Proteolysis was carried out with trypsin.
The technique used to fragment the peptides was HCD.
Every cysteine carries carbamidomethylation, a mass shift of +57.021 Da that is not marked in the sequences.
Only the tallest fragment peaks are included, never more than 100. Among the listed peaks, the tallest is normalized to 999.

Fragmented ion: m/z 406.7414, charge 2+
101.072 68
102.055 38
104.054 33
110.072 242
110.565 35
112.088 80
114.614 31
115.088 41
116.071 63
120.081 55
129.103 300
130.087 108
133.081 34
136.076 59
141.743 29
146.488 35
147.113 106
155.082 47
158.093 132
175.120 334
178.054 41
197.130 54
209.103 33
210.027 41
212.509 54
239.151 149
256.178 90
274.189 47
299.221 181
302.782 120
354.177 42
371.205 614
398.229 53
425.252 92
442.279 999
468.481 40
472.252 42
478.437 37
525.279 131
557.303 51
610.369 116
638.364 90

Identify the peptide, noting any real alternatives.
VRDPGLR
Confidence: strong, 90%

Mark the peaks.
  112.09 immonium R-NH3
  155.08 internal PG
  158.09 y1-NH3+
  175.12 y1+
  239.15 b2-NH3+
  256.18 b2+
  354.18 b3-NH3+
  371.21 b3+
  398.23 precursor-NH3++
  425.25 y4-NH3+
  442.28 y4+
  525.28 b5+
  557.30 y5+
  610.37 a6+
  638.36 b6+